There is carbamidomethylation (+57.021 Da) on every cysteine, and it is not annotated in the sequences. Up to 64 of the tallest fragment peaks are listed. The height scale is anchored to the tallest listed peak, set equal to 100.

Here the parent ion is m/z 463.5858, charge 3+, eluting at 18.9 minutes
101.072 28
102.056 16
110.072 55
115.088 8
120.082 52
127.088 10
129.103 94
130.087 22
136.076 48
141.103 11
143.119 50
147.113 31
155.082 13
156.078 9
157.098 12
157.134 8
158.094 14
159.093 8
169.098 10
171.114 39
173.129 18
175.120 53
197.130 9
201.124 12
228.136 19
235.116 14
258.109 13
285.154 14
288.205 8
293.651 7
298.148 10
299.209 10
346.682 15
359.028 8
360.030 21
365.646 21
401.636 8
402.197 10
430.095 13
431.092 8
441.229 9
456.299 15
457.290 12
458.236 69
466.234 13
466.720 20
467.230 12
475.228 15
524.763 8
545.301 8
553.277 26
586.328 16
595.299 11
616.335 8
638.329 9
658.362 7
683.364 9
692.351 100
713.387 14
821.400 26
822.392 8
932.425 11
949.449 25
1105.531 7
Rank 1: LGLGVQEPHPGER
ID confidence: confident, 99%
Modified residues: none
Formula: C60H97N19O19
Protein: Nicotinate phosphoribosyltransferase (NAPRT, Q6XQN6)
Organism: Homo sapiens
Observed mass: 1387.736 Da
Residues the ladder does not order: P10-E12
Marked peaks:
101.07,imm. Q
102.06,imm. E
110.07,imm. H
127.09,PG-CO internal
129.10,GV-CO internal
143.12,a2
155.08,PG internal
157.10,GV internal
158.09,y1-NH3
171.11,b2
175.12,y1
228.14,VQ internal
258.11,QE internal
298.15,y5(2+)
346.68,y6(2+)
402.20,y7-H2O(2+)
458.24,y4
466.72,y8-NH3(2+)
475.23,y8(2+)
524.76,y9(2+)
553.28,y10(2+)
595.30,y5
638.33,y12(2+)
692.35,y6
821.40,y7
932.43,y8-NH3
949.45,y8
1105.53,y10

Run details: Sample source (organism): Homo sapiens. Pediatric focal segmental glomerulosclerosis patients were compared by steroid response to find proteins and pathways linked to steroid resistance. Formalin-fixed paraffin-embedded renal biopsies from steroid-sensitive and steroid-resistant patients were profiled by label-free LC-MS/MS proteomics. Sample details: material: kidney biopsy, formalin-fixed paraffin-embedded; clinical group: focal segmental glomerulosclerosis (children). The peptides result from digestion with trypsin. Measured on Q Exactive HF (HCD).